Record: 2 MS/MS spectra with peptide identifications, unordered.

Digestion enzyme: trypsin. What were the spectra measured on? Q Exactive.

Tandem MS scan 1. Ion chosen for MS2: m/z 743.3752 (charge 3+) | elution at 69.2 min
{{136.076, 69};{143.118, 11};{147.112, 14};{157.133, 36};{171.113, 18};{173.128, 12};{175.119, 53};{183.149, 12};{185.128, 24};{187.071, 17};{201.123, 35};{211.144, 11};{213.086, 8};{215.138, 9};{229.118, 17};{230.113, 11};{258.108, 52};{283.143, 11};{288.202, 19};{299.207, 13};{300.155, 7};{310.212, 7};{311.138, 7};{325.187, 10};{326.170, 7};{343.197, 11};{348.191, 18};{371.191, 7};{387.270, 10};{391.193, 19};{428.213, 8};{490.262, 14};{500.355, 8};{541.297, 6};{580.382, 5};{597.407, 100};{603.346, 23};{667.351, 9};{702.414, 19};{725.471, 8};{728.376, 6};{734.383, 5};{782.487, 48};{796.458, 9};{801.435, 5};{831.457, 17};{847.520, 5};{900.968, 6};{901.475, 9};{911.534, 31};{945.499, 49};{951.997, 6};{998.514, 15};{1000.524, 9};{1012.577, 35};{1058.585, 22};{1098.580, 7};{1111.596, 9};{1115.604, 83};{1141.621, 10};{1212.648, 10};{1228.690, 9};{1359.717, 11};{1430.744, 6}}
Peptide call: ALYFTQSM(+15.99)QETEGQPLVLR at M+1 (98%)
Matched intensity: 52%
Measured neutral mass: 2227.104 Da (M+1 peak)
Order not fixed by the main ion series: A1-L2, F4-Q9
Peak labels: 175.119 -> y1 | 288.202 -> y2 | 387.270 -> y3 | 500.355 -> y4 | 597.407 -> y5 | 299.207 -> y5^2 | 725.471 -> y6 | 782.487 -> y7 | 911.534 -> y8 | 1012.577 -> y9 | 1141.621 -> y10 | 185.128 -> b2 | 348.191 -> b3 | 580.382 -> y5-NH3 | 157.133 -> a2 | 183.149 -> internal PL-CO | 187.071 -> internal EG | 211.144 -> internal PL | 230.113 -> internal TQ | 258.108 -> internal QE | 283.143 -> internal YF-CO | 310.212 -> internal PLV | 311.138 -> internal YF | 136.076 -> imm Y

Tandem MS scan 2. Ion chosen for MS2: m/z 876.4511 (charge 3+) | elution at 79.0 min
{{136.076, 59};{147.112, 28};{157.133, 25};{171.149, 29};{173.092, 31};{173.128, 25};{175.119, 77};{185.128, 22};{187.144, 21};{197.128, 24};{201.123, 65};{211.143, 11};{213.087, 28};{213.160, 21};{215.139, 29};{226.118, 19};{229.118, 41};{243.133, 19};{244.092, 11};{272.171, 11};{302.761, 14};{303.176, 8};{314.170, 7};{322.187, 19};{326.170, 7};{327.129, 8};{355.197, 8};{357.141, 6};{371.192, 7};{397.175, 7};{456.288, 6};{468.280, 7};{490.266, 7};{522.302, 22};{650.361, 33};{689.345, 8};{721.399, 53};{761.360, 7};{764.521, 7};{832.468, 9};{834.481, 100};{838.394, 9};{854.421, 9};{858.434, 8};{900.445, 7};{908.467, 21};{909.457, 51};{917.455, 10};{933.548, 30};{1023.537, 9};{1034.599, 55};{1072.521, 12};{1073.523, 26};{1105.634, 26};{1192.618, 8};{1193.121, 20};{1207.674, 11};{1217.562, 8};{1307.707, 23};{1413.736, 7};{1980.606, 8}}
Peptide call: EVASKTSDVAGDGTTTATVLAQSIFR at M+2 (99%)
Matched intensity: 50%
Measured neutral mass: 2626.331 Da (M+2 peak)
Order not fixed by the main ion series: E1-V2, A3-V9, A10-G13, S23-I24
Peak labels: 175.119 -> y1 | 322.187 -> y2 | 522.302 -> y4 | 650.361 -> y5 | 721.399 -> y6 | 834.481 -> y7 | 933.548 -> y8 | 1034.599 -> y9 | 1105.634 -> y10 | 229.118 -> b2 | 917.455 -> b9 | 1217.562 -> b13 | 201.123 -> a2 | 157.133 -> internal LA-CO | 173.092 -> internal TA | 185.128 -> internal LA | 213.160 -> internal VL | 244.092 -> internal AGD